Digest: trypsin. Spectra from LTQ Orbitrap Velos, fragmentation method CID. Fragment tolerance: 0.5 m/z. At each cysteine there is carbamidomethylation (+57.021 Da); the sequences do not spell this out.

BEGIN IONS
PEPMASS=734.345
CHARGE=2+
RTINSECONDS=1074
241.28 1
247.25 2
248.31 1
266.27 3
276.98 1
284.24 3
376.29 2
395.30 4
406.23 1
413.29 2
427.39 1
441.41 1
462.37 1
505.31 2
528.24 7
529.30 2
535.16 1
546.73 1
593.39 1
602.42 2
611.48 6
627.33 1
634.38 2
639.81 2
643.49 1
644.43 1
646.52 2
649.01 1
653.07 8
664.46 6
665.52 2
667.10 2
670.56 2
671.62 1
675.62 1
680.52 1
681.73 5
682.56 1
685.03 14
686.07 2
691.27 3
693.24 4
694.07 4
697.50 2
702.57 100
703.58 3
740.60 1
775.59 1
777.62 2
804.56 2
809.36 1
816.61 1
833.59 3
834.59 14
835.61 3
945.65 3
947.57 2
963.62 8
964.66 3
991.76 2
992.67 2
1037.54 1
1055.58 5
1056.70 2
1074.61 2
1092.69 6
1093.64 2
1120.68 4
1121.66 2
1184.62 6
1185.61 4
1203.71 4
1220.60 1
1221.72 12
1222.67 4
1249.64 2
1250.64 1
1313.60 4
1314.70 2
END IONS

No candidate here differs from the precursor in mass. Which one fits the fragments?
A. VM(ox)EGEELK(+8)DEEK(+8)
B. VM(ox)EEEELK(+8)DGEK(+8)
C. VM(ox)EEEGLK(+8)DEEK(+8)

Option C: VM(ox)EEEGLK(+8)DEEK(+8). How many b and y ions does each candidate match? 17 for A, 14 for B and 21 for C.

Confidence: confident
Peak annotations:
y2+: 284.24
y3+: 413.29
y4+: 528.24
y5+: 664.46
y6+: 777.62
y7+: 834.59
y8+: 963.62
y9+: 1092.69
y10+: 1221.72
y10++: 611.48
y11++: 685.03
b2+: 247.25
b5+: 634.38
b6+: 691.27
b9+: 1055.58
b10+: 1184.62
b11+: 1313.60
y2-H2O+: 266.27
y3-H2O+: 395.30
y8-H2O+: 945.65
y10-H2O+: 1203.71
y10-H2O++: 602.42
y4+ isotope: 529.30
y5+ isotope: 665.52
y7+ isotope: 835.61
y8+ isotope: 964.66
b9+ isotope: 1056.70
y9+ isotope: 1093.64
b10+ isotope: 1185.61
y10+ isotope: 1222.67
b11+ isotope: 1314.70